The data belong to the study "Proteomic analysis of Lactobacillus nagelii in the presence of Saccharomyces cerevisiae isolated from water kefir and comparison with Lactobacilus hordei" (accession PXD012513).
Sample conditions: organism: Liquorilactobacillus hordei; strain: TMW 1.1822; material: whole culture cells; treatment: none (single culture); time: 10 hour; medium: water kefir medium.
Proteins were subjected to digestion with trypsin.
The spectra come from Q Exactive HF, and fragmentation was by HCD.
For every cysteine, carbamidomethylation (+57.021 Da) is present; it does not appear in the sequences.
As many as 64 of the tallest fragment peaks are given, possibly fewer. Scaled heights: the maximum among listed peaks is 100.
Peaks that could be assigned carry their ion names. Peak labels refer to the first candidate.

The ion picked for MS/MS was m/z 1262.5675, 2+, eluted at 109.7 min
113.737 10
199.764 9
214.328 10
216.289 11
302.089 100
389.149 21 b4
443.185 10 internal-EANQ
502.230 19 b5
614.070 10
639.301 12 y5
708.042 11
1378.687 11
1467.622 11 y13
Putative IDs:
1) MADAIIEANQGEDDIEAVEESFK (confidence 60%)
Observed mass: 2523.120 Da